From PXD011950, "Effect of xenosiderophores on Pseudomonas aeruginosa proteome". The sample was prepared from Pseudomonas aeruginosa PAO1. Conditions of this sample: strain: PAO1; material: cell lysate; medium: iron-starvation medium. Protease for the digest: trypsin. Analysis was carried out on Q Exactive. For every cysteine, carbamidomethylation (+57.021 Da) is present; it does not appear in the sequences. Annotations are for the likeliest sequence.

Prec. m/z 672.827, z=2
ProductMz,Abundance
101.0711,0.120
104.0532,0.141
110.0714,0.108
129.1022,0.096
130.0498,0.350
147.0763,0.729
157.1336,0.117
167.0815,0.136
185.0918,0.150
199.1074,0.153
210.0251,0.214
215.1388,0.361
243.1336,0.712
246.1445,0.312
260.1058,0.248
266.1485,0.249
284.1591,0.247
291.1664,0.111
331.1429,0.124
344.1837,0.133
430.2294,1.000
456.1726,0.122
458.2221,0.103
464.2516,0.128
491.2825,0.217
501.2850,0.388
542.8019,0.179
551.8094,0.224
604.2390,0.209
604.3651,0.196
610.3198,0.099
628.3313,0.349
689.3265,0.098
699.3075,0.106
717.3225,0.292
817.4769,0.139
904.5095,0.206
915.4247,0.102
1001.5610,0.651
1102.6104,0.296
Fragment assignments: 147.0763 y1 +Q, 246.1445 y2 +V, 430.2294 y4 +PS, 628.3313 y6 +PT, 260.1058 b2 +MQ, 331.1429 b3 +A, 604.2390 b6 +SGE, 717.3225 b7 +I, 915.4247 b9 +PT, 130.0498 y1-17, 610.3198 y6-18, 699.3075 b7-18, 689.3265 a7, 167.0815 int PS-18, 185.0918 int PS, 199.1074 int PT, 266.1485 int PSV-18, 284.1591 int PSV, 101.0711 imm Q, 104.0532 imm M
Match: MQASGEIPTPSVQ
Conf.: high
Next best: none found
Elemental formula: C56H93N15O21S; Intensity explained: 53%; Species: Pseudomonas aeruginosa; Measured neutral mass: 1343.639 Da
Likely co-fragmented peptide: IETPSNVISIGSK [z=2] - 243.1336 b2, 291.1664 y3, 344.1837 b3, 491.2825 y5, 604.3651 y6, 817.4769 y8, 904.5095 y9, 1001.5610 y10, 1102.6104 y11